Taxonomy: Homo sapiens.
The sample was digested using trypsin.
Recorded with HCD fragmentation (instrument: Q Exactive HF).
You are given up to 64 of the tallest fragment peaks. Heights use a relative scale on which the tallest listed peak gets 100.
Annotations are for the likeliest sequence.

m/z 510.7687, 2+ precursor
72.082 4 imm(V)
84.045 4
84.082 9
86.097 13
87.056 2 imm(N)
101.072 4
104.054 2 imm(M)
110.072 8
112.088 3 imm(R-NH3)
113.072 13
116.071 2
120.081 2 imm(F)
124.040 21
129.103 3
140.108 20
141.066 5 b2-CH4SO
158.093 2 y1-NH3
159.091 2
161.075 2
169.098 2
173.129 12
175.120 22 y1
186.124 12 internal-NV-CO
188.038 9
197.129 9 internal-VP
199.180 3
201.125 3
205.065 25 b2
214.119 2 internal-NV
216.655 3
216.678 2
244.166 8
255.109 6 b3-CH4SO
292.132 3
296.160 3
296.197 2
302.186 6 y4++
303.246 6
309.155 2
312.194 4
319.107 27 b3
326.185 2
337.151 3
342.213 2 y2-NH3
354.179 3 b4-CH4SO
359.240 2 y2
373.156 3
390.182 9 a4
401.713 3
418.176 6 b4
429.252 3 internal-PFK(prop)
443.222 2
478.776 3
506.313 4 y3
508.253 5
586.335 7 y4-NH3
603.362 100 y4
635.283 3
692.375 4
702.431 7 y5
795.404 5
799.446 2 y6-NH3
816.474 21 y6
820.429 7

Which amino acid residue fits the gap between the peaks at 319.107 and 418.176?
The gap equals 99.069 and corresponds to valine (V), which has a residue mass of 99.068.

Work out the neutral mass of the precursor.
1019.523 Da, which is the difference m/z − 1.00728 multiplied by 2.

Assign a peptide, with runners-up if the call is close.
GM(ox)NVPFK(prop)R
P(correct): 0.90